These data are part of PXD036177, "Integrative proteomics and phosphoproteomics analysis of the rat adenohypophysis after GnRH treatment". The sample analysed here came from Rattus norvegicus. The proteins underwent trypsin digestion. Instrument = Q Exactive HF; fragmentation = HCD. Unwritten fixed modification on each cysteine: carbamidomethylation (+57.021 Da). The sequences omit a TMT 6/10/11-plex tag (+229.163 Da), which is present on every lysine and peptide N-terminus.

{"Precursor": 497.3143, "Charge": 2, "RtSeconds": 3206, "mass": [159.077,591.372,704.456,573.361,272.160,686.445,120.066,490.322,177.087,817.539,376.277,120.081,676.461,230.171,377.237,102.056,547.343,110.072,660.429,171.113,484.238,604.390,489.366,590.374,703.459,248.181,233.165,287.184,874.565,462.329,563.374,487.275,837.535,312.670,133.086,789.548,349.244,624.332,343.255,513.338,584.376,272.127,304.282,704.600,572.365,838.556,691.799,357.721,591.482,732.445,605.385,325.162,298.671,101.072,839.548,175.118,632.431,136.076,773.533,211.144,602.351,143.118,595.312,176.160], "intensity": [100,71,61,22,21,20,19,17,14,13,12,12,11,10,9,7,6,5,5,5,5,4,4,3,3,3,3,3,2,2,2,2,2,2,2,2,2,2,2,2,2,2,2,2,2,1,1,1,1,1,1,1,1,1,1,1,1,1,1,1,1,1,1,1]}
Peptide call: FITILGT
Estimated probability: 98%
Modified residues: only the fixed ones
Chemical formula: C45[13C]4H81N8[15N]O12
Precursor mass error: +3.1 ppm
Intensity explained: 81%
Bond coverage: 6 of 6
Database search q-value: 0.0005
From protein: Annexin A5 (Anxa5, P14668)
Taxon: Rattus norvegicus
Observed mass: 992.614 Da
Peptide ends: one end was not made by the enzyme
Peak labels: y1-H2O 102.056, y1 120.066, imm F 120.081, internal-LG-CO 143.118, y2-H2O 159.077, internal-LG 171.113, y2 177.087, tag ion 230.171, y3-H2O 272.160, a1 349.244, b1 377.237, a2 462.329, b2 490.322, a3 563.374, b3-H2O 573.361, b3 591.372, a4 676.461, b4-H2O 686.445, b4 704.456, a5 789.548, b5 817.539, b6 874.565